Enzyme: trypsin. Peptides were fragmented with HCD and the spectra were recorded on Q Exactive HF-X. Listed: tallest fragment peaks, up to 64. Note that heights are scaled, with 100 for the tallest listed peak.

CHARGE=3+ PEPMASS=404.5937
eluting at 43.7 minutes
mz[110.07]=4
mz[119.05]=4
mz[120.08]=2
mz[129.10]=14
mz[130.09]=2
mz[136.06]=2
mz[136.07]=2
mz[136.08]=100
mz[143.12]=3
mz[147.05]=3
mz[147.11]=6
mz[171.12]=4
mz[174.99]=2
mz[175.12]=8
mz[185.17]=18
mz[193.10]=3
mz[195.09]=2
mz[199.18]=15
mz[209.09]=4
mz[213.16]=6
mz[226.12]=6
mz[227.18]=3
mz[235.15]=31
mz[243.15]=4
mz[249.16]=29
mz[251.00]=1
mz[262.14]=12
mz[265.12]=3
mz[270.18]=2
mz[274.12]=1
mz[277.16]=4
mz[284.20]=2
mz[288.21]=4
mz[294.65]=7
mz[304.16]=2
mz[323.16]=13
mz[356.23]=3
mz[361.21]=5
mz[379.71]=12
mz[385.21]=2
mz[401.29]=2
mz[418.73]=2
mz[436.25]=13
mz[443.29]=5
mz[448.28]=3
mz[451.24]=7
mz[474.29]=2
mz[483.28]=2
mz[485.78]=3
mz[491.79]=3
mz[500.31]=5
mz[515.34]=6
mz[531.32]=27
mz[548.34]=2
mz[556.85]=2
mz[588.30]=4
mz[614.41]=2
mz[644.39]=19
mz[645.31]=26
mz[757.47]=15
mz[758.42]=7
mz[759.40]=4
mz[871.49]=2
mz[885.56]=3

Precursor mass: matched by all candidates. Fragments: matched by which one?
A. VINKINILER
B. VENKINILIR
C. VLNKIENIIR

The answer is VLNKIENIIR, option C.

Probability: 99%
Peak identities:
175.12 → y1
288.21 → y2
401.29 → y3
515.34 → y4
644.39 → y5
757.47 → y6
885.56 → y7
443.29 → y7²⁺
500.31 → y8²⁺
556.85 → y9²⁺
213.16 → b2
491.79 → y8-NH3²⁺
548.34 → y9-NH3²⁺
185.17 → a2